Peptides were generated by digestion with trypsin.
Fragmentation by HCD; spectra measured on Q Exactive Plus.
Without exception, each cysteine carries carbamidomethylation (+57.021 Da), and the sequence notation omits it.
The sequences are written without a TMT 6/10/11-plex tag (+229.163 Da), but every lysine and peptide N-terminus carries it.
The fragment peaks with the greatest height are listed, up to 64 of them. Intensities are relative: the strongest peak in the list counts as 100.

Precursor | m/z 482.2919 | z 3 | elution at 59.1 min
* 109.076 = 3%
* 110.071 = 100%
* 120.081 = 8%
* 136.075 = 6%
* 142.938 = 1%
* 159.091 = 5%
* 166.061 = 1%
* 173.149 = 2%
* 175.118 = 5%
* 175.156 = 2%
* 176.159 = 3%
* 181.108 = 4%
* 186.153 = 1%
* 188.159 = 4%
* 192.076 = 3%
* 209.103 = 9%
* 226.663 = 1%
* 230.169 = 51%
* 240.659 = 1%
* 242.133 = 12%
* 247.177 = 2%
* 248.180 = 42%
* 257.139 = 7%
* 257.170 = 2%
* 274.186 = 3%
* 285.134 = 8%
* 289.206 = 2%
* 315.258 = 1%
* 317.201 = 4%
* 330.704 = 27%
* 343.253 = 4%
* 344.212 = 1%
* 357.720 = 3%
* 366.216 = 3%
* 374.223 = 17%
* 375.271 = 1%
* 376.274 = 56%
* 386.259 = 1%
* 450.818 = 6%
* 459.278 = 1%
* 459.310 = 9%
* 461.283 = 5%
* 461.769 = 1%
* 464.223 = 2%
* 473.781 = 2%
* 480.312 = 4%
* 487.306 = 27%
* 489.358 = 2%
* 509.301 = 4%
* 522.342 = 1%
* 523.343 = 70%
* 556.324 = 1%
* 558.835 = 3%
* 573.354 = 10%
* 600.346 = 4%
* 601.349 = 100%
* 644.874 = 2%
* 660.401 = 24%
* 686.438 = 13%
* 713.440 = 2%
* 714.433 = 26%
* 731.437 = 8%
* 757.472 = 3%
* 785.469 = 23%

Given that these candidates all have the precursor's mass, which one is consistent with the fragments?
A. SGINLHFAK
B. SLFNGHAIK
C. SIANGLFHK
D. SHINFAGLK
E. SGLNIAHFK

Choose E, SGLNIAHFK.

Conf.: 0.99
Matched peaks: 110.071 (immonium H); 601.349 (b4); 523.343 (y2); 376.274 (y1); 230.169 (cleaved tag); 330.704 (y3++); 487.306 (b3); 714.433 (b5); 660.401 (y3); 785.469 (b6); 374.223 (b2); 686.438 (a5); 573.354 (a4); 209.103 (internal-AH); 459.310 (a3); 120.081 (immonium F); 731.437 (y4); 285.134 (internal-HF); 257.139 (internal-HF-CO); 317.201 (b1); 181.108 (internal-AH-CO); 757.472 (a6); 289.206 (a1); 461.769 (b7++); 556.324 (y8-NH3++)